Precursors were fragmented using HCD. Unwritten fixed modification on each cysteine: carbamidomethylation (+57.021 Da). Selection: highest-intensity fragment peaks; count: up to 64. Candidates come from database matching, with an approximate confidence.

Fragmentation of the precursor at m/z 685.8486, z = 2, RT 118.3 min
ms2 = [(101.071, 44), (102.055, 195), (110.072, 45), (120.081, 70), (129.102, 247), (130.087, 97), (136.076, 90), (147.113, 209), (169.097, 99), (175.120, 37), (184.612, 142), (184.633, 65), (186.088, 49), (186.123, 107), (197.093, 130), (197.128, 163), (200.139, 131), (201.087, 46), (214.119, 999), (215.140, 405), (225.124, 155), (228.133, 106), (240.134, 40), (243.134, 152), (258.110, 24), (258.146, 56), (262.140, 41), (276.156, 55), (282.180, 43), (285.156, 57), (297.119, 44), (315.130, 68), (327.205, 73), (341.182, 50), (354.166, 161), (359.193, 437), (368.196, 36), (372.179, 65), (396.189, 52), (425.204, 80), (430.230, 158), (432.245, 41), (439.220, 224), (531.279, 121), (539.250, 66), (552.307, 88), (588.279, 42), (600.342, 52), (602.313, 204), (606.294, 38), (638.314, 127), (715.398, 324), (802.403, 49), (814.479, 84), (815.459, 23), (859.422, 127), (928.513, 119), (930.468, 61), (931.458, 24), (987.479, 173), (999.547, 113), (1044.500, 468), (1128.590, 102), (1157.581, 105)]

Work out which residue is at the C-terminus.
The residue is lysine (K).

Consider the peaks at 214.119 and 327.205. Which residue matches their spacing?
The two peaks differ by 113.086; this matches leucine or isoleucine (L/I), residue mass 113.084.

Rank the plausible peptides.
VNIGGAGSYIYEK, probability 99%

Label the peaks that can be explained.
147.11  y1
276.16  y2
439.22  y3
552.31  y4
802.40  y6
859.42  y7
930.47  y8
987.48  y9
1044.50  y10
1157.58  y11
214.12  b2
327.21  b3
129.10  y1-H2O
130.09  y1-NH3
258.15  y2-H2O
197.09  b2-NH3
186.12  a2
186.09  internal GGA
228.13  internal IGG
285.16  internal NIG
102.06  Imm-E
136.08  Imm-Y

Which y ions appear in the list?
y1, y2, y3, y4, y6, y7, y8, y9, y10 and y11.

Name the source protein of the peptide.
Cysteine-rich protein 2 (CRIP2, P52943), residues 67 to 79.